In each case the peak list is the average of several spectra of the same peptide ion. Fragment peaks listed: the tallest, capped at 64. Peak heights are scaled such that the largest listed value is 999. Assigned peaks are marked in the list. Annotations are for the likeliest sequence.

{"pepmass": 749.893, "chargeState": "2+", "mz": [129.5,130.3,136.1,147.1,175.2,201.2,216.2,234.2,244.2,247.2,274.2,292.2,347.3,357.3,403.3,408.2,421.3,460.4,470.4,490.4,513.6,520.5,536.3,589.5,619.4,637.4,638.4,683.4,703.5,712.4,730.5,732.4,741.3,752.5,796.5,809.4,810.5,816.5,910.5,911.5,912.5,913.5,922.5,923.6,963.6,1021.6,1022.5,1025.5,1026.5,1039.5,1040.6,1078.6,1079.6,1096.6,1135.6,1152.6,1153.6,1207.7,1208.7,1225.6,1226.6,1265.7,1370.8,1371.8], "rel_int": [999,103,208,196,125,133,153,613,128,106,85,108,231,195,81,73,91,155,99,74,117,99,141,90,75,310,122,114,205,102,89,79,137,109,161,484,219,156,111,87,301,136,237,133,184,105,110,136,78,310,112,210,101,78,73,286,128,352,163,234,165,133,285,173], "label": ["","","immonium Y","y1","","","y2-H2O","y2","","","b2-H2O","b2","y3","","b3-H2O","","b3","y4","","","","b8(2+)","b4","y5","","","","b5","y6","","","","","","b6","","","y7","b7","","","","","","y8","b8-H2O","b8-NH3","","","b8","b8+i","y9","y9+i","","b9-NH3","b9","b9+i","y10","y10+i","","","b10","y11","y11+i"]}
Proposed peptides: {"KYEDFINELISK": "firm"}
Modifications: none | Theoretical neutral mass: 1497.7715 Da

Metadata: The sample under study is from Zea mays. The experiment used HCD for fragmentation. Low-resolution MS/MS; allow 0.5 m/z on fragment masses.